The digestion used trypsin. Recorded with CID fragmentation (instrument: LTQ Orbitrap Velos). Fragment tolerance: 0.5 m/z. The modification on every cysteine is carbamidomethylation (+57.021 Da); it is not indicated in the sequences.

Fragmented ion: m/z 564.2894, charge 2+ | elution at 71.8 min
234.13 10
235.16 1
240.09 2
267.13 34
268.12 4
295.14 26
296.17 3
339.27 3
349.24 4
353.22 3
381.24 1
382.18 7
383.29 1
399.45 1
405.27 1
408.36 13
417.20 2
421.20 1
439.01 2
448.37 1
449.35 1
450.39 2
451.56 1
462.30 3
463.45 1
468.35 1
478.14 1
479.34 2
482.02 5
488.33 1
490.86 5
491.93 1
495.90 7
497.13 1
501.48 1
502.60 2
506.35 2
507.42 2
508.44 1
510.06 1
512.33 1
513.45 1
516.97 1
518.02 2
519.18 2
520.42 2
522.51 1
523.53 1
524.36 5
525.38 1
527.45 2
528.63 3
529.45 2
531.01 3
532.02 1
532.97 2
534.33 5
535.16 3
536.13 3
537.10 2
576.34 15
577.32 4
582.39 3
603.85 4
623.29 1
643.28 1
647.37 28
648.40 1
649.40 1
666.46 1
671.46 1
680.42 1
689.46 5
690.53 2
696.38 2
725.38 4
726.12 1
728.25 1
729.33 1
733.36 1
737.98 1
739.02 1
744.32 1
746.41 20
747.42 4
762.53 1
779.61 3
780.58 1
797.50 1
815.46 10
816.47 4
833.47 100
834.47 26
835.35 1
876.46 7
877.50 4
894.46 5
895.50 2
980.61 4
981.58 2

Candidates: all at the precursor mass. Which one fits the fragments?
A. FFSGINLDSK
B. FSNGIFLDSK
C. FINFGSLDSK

Choice A, FFSGINLDSK. b and y ions matched to peaks: 16 for A, 11 for B and 10 for C.

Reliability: very strong, 99%
Labelled peaks:
mz,ion
234.13,y2
349.24,y3
462.30,y4
576.34,y5
689.46,y6
746.41,y7
833.47,y8
980.61,y9
490.86,y9^2
295.14,b2
382.18,b3
894.46,b8
815.46,y8-18
408.36,y8-18^2
534.33,b5-18
876.46,b8-18
267.13,a2
383.29,b3 isotope
463.45,y4 isotope
577.32,y5 isotope
690.53,y6 isotope
747.42,y7 isotope
834.47,y8 isotope
895.50,b8 isotope